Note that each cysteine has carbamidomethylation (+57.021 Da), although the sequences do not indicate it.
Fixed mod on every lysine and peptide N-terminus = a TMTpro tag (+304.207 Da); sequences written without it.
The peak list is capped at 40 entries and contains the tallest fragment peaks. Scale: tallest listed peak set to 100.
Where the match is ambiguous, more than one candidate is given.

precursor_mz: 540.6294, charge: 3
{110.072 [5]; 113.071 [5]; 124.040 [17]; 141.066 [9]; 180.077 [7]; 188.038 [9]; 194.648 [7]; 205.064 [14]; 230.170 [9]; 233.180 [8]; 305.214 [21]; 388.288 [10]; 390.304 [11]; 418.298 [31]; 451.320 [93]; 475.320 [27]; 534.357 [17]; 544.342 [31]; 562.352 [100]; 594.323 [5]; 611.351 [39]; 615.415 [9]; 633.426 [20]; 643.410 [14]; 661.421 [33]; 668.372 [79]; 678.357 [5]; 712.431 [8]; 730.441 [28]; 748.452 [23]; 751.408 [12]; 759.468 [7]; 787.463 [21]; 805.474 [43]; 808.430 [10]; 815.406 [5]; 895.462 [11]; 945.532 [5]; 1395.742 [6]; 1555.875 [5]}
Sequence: IGSVSGM(+15.99)GCK
Reliability: firm
Modified residues: oxidation on M7 | Elemental formula: C55[13C]14H120N14[15N]4O21S2 | Precursor error: -0.3 ppm | Matched intensity: 85% | Bonds covered: 9 of 9 | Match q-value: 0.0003
Peaks accounted for: b3 562.352; y1 451.320; y3 668.372; b6 805.474; y2 611.351; b4 661.421; b3-H2O 544.342; b1 418.298; b5-H2O 730.441; b2 475.320; b5 748.452; b6-H2O 787.463; cleaved tag 305.214; a4 633.426; a3 534.357; b4-H2O 643.410; internal GM(+15.99) 205.064; y4-CH4SO 751.408; a1 390.304; y6-CH4SO 895.462; y5-CH4SO 808.430; y2-NH3 594.323; y4 815.406; b8-CH4SO 945.532

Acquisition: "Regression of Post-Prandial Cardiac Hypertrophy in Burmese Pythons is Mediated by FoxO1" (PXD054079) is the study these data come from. The sample material stems from Python bivittatus. Recorded for this sample: material: heart ventricle tissue; mixed: pooled feeding timepoints (TMT multiplex). For digestion, trypsin was used. Mass spectrometer: Q Exactive HF-X. Where isotope peaks gave a fragment's charge, it was converted to its singly charged m/z.